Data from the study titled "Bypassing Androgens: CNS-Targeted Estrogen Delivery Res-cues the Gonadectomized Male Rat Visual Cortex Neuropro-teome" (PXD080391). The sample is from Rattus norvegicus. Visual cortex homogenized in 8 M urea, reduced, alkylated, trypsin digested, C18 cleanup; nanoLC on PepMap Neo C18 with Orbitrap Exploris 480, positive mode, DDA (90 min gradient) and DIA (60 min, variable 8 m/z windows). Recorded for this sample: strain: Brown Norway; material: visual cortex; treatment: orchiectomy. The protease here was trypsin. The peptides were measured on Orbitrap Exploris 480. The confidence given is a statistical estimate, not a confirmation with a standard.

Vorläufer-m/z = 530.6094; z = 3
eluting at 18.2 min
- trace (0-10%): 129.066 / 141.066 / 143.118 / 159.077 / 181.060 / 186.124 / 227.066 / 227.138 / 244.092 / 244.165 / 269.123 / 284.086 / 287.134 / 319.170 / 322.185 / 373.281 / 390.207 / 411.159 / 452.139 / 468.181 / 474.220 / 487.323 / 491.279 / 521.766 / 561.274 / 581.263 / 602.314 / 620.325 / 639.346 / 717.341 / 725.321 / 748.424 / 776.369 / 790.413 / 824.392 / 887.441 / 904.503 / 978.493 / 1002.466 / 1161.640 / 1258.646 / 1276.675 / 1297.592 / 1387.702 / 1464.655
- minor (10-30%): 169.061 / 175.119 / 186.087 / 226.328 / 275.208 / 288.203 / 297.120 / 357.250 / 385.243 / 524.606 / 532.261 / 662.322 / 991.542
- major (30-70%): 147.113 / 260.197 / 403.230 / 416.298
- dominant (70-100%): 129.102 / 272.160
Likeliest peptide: QGQDGLSGVKETDKK [0.99]
Mods: none; Elemental formula: C65H112N20O26; Error: +0.4 ppm; Matched intensity: 42%; Cleavages seen: 10 of 14; Protein: Endoplasmic reticulum resident protein 29 (Erp29, P52555); Protein positions: 183-197; Protein's organism: Rattus norvegicus
Fragment annotation:
m/z 129.102: y1-H2O
m/z 147.113: y1
m/z 169.061: b2-NH3
m/z 186.087: b2
m/z 275.208: y2
m/z 297.120: b3-NH3
m/z 411.159: b4-H2O
m/z 468.181: b5-H2O
m/z 474.220: int(KETD)
m/z 491.279: y4
m/z 524.606: precursor-H2O 3+
m/z 581.263: b6-H2O
m/z 602.314: y5-H2O
m/z 620.325: y5
m/z 725.321: b8-H2O
m/z 748.424: y6
m/z 824.392: b9-H2O
m/z 904.503: y8
m/z 991.542: y9
m/z 1161.640: y11
m/z 1276.675: y12
m/z 1297.592: b13-H2O
m/z 1387.702: y13-NH3